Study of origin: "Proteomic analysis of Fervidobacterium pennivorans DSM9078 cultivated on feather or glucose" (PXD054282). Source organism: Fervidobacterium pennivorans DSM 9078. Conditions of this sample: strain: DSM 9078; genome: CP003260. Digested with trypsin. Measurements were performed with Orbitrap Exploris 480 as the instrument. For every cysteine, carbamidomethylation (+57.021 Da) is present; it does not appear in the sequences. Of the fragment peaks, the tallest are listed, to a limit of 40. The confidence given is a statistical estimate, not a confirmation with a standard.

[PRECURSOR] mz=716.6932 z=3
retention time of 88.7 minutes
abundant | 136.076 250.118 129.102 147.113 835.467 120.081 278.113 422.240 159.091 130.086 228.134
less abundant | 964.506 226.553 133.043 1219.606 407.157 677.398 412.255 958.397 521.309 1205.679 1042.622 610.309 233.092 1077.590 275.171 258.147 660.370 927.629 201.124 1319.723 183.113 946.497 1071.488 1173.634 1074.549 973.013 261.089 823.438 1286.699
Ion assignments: y1 = 147.113; y2 = 275.171; y3 = 422.240; y4 = 521.309; y6 = 677.398; y8 = 835.467; y9 = 964.506; y10 = 1077.590; y12 = 1319.723; y12²⁺ = 660.370; b2 = 278.113; b3 = 407.157; b7 = 958.397; b8 = 1071.488; y1-H2O = 129.102; y1-NH3 = 130.086; y2-NH3 = 258.147; y9-H2O = 946.497; b2-NH3 = 261.089; a2 = 250.118; imm F = 120.081; imm Y = 136.076
Rank 1: NYEMYKELLEGTGVVFQK - 0.99
Mods: none | Formula: C98H150N22O30S | Precursor error: -1.5 ppm | Matched intensity: 68% | Protein's organism: Fervidobacterium pennivorans | Neutral mass: 2147.058 Da | Order not shown by the fragments: N1-Y2, M4-K6, G11-T12, G13-V14